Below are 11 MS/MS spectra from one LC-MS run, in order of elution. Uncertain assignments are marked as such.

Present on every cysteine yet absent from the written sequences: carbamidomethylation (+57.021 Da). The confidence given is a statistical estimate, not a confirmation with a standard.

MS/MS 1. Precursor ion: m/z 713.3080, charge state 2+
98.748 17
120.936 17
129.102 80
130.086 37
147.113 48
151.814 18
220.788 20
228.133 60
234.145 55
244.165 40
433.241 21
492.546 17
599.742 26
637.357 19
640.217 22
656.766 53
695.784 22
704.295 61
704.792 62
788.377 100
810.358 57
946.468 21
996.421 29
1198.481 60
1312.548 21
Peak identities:
| m/z | ion |
|---|---|
| 147.113 | y1 +K |
| 234.145 | y2 +S |
| 433.241 | y5 +GAA |
| 788.377 | y8 +PEE |
| 996.421 | y10 +GE[Cation:Na] |
| 1198.481 | y12 +SD |
| 599.742 | y12++ |
| 656.766 | y13++ +N |
| 228.133 | b2 +IN |
| 129.102 | y1-H2O |
| 130.086 | y1-NH3 |
| 704.792 | precursor-NH3++ |
Match: INSDGEPEEGAASK plus a sodium ion in place of a proton (+21.982 Da), site not determined
Conf.: 0.90
Source protein: Oligopeptide ABC transporter (Binding lipoprotein) (BATR1942_03350, A0ABM5LUU7)

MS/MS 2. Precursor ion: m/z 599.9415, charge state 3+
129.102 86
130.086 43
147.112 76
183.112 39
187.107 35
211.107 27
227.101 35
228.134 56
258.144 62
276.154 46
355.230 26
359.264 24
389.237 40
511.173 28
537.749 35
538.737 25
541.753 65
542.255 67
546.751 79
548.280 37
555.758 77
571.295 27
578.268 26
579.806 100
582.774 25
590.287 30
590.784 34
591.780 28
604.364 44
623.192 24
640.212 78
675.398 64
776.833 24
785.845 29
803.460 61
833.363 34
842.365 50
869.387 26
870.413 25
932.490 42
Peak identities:
| m/z | ion |
|---|---|
| 147.112 | y1 +K |
| 276.154 | y2 +E |
| 389.237 | y3 +I |
| 604.364 | y5 +SK |
| 675.398 | y6 +A |
| 803.460 | y8 +GA |
| 932.490 | y9 +E |
| 579.806 | y11++ +PE |
| 785.845 | y15++ |
| 228.134 | b2 +IN |
| 511.173 | b5 +SD[Cation:Al]G |
| 640.212 | b6 +E |
| 129.102 | y1-H2O |
| 130.086 | y1-NH3 |
| 258.144 | y2-H2O |
| 571.295 | y11-NH3++ |
| 776.833 | y15-H2O++ |
| 211.107 | b2-NH3 |
| 623.192 | b6-NH3 |
| 227.101 | int. EP |
Match: INSDGEPEEGAASKIEK with an aluminium ion in place of three protons (+23.958 Da) (unlocalised)
Conf.: 0.90
Source protein: Oligopeptide ABC transporter (Binding lipoprotein) (BATR1942_03350, A0ABM5LUU7)

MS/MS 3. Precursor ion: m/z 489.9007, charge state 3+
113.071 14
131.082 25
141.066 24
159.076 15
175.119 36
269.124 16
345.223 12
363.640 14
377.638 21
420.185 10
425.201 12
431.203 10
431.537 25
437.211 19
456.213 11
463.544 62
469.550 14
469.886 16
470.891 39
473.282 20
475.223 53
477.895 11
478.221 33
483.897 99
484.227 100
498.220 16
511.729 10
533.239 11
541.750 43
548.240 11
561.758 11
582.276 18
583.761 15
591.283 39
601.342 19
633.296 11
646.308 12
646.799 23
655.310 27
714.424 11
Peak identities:
| m/z | ion |
|---|---|
| 175.119 | y1 +R |
| 345.223 | y3 +AV |
| 473.282 | y4 +Q |
| 601.342 | y5 +Q |
| 714.424 | y6 +L |
| 541.750 | y9++ +SE[Cation:Ca]N |
| 591.283 | y10++ +V |
| 655.310 | y11++ +Q |
| 437.211 | y11+++ |
| 470.891 | y12+++ +T |
| 159.076 | b2 +GT |
| 533.239 | y9-NH3++ |
| 582.276 | y10-H2O++ |
| 646.308 | y11-H2O++ |
| 646.799 | y11-NH3++ |
| 141.066 | b2-H2O |
| 269.124 | b3-H2O |
| 456.213 | b5-NH3 |
| 131.082 | a2 |
| 483.897 | precursor-H2O+++ |
| 484.227 | precursor-NH3+++ |
Match: GTQVSENLQQAVR plus a calcium ion in place of two protons (+37.947 Da), site not determined
Conf.: 0.90
Source protein: Spore peptidoglycan hydrolase (BATR1942_18690, A0ABN3ZFU9)

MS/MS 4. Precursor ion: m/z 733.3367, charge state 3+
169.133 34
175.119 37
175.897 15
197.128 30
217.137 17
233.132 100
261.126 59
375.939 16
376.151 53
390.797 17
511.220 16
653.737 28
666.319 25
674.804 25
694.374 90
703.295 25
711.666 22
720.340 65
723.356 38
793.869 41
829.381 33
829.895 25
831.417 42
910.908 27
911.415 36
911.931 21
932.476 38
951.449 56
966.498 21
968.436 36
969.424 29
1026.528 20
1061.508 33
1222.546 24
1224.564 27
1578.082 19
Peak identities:
| m/z | ion |
|---|---|
| 175.119 | y1 +R |
| 694.374 | y5 |
| 831.417 | y6 +H |
| 932.476 | y7 +T |
| 1061.508 | y8 +E |
| 1224.564 | y9 +Y |
| 720.340 | y11++ +SQ |
| 793.869 | y12++ +F |
| 829.381 | y13++ +A |
| 910.908 | y14++ +Y |
| 968.436 | y15++ +D |
| 261.126 | b2 +M[Oxidation]L |
| 376.151 | b3 +D |
| 197.128 | b2-CH4SO |
| 233.132 | a2 |
| 911.415 | y14++ isotope |
Match: M[Oxidation]LDYAFSQYETHPMYKR at M+2
Conf.: 0.99
PTMs: oxidation on M1; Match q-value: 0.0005; Source protein: serine-type D-Ala-D-Ala carboxypeptidase (BATR1942_10020, A0ABM5LYH5)

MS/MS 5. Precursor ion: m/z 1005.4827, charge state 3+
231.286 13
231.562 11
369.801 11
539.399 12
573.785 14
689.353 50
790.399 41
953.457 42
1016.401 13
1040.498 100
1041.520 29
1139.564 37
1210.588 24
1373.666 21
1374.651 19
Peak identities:
| m/z | ion |
|---|---|
| 689.353 | y7 |
| 790.399 | y8 +T |
| 953.457 | y9 +Y |
| 1040.498 | y10 +S |
| 1139.564 | y11 +V |
| 1210.588 | y12 +A |
| 1373.666 | y13 +Y |
Match: GMKGAEATITGAYDTTAYAVSYTPTTGGTR at M+2
Conf.: 0.60

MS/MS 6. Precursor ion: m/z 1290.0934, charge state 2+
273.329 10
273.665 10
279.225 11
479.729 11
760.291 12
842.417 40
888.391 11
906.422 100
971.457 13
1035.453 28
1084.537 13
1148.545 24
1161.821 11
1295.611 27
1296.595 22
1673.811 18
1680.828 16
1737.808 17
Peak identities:
| m/z | ion |
|---|---|
| 906.422 | y8 |
| 1035.453 | y9 +E |
| 1148.545 | y10 +L |
| 1295.611 | y11 +F |
| 1680.828 | y15 |
| 1737.808 | y16 +G |
| 842.417 | y8-CH4SO |
| 888.391 | y8-H2O |
| 971.457 | y9-CH4SO |
Match: TSEYAASMGGSQIFLEPGEEM[Oxidation]TVK at M+1
Conf.: 0.85
Also possible: TSEYAASMGGSQIFLEP[Oxidation]GEEMTVK at M+1 (confidence 0.05)
The fragments leave the site open.
PTMs: oxidation on M21; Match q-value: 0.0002; Source protein: serine-type D-Ala-D-Ala carboxypeptidase (BATR1942_10020, A0ABM5LYH5)

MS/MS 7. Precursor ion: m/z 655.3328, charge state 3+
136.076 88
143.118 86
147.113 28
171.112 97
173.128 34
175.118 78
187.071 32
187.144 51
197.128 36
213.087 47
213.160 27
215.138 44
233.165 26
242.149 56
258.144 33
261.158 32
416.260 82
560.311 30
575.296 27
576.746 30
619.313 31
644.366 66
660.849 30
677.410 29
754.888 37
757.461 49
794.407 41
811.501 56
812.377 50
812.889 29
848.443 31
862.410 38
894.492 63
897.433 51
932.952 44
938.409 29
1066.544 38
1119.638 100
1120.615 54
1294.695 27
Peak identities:
| m/z | ion |
|---|---|
| 175.118 | y1 +R |
| 619.313 | y11++ |
| 812.377 | y15++ |
| 897.433 | y17++ +AV |
| 932.952 | y18++ +A |
| 171.112 | b2 +VA |
| 242.149 | b3 +A |
| 143.118 | a2 |
Match: VAAVEAEGDAQTGINIVLR with a potassium ion in place of a proton (+37.956 Da) (unlocalised)
Conf.: 0.40

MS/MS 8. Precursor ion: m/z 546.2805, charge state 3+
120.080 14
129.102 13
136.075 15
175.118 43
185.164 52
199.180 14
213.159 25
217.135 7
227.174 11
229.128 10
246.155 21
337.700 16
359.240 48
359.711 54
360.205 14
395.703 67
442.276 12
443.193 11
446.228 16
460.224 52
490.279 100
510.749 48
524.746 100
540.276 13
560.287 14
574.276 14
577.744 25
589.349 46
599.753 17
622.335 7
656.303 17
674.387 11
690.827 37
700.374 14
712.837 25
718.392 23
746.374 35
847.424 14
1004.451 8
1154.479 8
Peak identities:
| m/z | ion |
|---|---|
| 175.118 | y1 +R |
| 246.155 | y2 +A |
| 359.240 | y3 +I |
| 490.279 | y4 +M |
| 589.349 | y5 +V |
| 718.392 | y6 +E |
| 847.424 | y7 +E |
| 599.753 | y10++ +PTD[Cation:Ca] |
| 656.303 | y11++ +I |
| 712.837 | y12++ +I |
| 213.159 | b2 +VI |
| 229.128 | y2-NH3 |
| 700.374 | y6-H2O |
| 185.164 | a2 |
| 540.276 | precursor-H2O+++ |
| 199.180 | int. II-CO |
| 227.174 | int. II |
Match: VIIIPTDEEVMIAR and a calcium ion in place of two protons (+37.947 Da), position not fixed by the fragments
Conf.: 0.90
Source protein: Acetate kinase (ackA, A0ABN3ZCA5)

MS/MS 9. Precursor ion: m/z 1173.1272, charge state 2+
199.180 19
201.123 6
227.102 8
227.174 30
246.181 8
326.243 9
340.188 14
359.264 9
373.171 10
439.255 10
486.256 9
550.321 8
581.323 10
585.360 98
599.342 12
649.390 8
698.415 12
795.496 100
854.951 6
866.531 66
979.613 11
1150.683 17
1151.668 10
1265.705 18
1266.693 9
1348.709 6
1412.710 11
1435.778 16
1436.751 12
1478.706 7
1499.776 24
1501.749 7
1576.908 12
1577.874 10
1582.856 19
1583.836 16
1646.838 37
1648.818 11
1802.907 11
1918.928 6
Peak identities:
| m/z | ion |
|---|---|
| 246.181 | y2 +VK |
| 359.264 | y3 +I |
| 585.360 | y5 +PE |
| 795.496 | y7 +PL |
| 866.531 | y8 +A |
| 979.613 | y9 +I |
| 1150.683 | y11 +GN |
| 1265.705 | y12 +D |
| 1499.776 | y14 +SM[Oxidation] |
| 227.174 | b2 +LI |
| 326.243 | b3 +V |
| 599.342 | b6 +TDG |
| 698.415 | b7 +V |
| 1478.706 | b14 |
| 1435.778 | y14-CH4SO |
| 581.323 | b6-H2O |
| 199.180 | a2 |
| 201.123 | int. VT |
| 227.102 | int. PE |
| 340.188 | int. LPE |
| 373.171 | int. VTDG |
| 439.255 | int. PEIV |
| 550.321 | int. PLPEI |
| 649.390 | int. PLPEIV |
Match: LIVTDGVFSM[Oxidation]DGNIAPLPEIVK at M+1
Conf.: 0.99
PTMs: oxidation on M10; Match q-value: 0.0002; Source protein: 8-amino-7-ketopelargonate synthase (BATR1942_06300, A0ABM5LWI7)

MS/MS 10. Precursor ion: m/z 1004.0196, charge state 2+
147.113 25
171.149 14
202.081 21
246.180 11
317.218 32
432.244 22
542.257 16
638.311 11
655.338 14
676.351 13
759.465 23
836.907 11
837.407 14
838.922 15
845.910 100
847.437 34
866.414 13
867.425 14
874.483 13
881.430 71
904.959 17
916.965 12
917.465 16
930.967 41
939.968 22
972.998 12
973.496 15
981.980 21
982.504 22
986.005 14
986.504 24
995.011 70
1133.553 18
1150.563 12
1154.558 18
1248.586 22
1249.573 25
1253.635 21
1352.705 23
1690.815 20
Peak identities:
| m/z | ion |
|---|---|
| 147.113 | y1 +K |
| 246.180 | y2 +V |
| 317.218 | y3 +A |
| 432.244 | y4 +D |
| 759.465 | y7 +LTL |
| 874.483 | y8 +D |
| 1154.558 | y10 +LE[Cation:Ca] |
| 1253.635 | y11 +V |
| 1352.705 | y12 +V |
| 847.437 | y15++ +NNI |
| 904.959 | y16++ +D |
| 542.257 | b5 |
| 655.338 | b6 +I |
| 1133.553 | b10 |
| 1248.586 | b11 +D |
| 1690.815 | b15 |
| 838.922 | y15-NH3++ |
| 638.311 | b6-NH3 |
| 171.149 | a2 |
| 995.011 | precursor-H2O++ |
Match: VVDNNIVVLEDLTLDAVK with a calcium ion in place of two protons (+37.947 Da); the site is not settled
Conf.: 0.90
Source protein: Large ribosomal subunit protein uL4 (rplD, A0ABM5M3N9)

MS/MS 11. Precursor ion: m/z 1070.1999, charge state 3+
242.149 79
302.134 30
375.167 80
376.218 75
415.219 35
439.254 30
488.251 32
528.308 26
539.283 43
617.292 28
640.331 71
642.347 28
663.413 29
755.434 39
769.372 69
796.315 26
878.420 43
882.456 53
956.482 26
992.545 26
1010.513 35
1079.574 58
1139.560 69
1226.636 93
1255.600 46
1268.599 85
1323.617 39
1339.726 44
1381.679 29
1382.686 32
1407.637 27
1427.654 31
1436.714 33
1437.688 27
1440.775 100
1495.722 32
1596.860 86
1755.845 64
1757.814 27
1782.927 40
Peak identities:
| m/z | ion |
|---|---|
| 663.413 | y5 |
| 439.254 | y7++ +DV |
| 992.545 | y8 +D |
| 1079.574 | y9 +S |
| 1226.636 | y10 +F |
| 1339.726 | y11 +L |
| 1440.775 | y12 +T |
| 1596.860 | y14 +GV |
| 1782.927 | y15 +W |
| 956.482 | y16++ +E |
| 242.149 | b2 +QI |
| 1407.637 | b13-H2O |
Match: QIITGSVGFDDYEWGVTLFSDDVLQFKK at M+1
Conf.: 0.90
PTMs: none; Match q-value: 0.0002; Source protein: Coproheme decarboxylase (chdC, A0ABN3ZEB8)

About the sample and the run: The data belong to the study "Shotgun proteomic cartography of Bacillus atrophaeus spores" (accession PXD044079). The sample derives from Bacillus atrophaeus ATCC 9372. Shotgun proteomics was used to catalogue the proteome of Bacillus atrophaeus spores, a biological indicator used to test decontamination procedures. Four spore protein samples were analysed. The sample: strain: ATCC 9372; material: spores; extract: SDS-PAGE single band, trypsin digest. Proteins were proteolysed with trypsin. Acquisition was done on Q Exactive HF.